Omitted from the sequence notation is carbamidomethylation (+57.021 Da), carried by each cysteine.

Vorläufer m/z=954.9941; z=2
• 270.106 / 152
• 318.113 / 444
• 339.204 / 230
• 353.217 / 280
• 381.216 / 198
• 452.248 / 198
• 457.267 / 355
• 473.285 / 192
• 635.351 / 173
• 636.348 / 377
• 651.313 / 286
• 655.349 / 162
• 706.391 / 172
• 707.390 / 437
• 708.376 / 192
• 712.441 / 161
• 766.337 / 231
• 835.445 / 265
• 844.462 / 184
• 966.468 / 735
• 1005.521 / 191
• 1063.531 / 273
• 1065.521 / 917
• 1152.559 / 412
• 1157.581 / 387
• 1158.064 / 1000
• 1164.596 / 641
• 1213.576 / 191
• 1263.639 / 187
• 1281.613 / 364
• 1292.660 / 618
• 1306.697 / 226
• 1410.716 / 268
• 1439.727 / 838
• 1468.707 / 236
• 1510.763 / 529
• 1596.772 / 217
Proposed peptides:
1) ELGVAFQVVSIDEAFER [0.90]
Chemical formula: C86H133N21O28
Calculated monoisotopic mass: 1907.9629 Da
Precursor mass error: +5.6 ppm
Matched intensity: 34%
Bonds covered: 7 of 16
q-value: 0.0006
Protein: Glutamine-dependent NAD(+) synthetase (nadE, Q1CXA5)
Residues: 408-424
Precursor neutral mass: 1907.974 Da
Peak identities:
• 270.106 / 152 (?)
• 318.113 / 444 (?)
• 339.204 / 230 (?)
• 353.217 / 280 (?)
• 381.216 / 198 (b4-H2O)
• 452.248 / 198 (?)
• 457.267 / 355 (?)
• 473.285 / 192 (?)
• 635.351 / 173 (?)
• 636.348 / 377 (?)
• 651.313 / 286 (y5)
• 655.349 / 162 (?)
• 706.391 / 172 (?)
• 707.390 / 437 (?)
• 708.376 / 192 (?)
• 712.441 / 161 (?)
• 766.337 / 231 (y6)
• 835.445 / 265 (?)
• 844.462 / 184 (b8)
• 966.468 / 735 (?)
• 1005.521 / 191 (?)
• 1063.531 / 273 (?)
• 1065.521 / 917 (y9)
• 1152.559 / 412 (?)
• 1157.581 / 387 (?)
• 1158.064 / 1000 (?)
• 1164.596 / 641 (y10)
• 1213.576 / 191 (?)
• 1263.639 / 187 (?)
• 1281.613 / 364 (?)
• 1292.660 / 618 (y11)
• 1306.697 / 226 (?)
• 1410.716 / 268 (?)
• 1439.727 / 838 (y12)
• 1468.707 / 236 (?)
• 1510.763 / 529 (y13)
• 1596.772 / 217 (?)

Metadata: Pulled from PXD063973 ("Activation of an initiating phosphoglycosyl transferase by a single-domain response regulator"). The specimen is from Myxococcus xanthus DK 1622. The sample: strain: DK1622 background; material: cells. Peptides were produced with trypsin as the protease. Spectra from Orbitrap Exploris 480, fragmentation method HCD.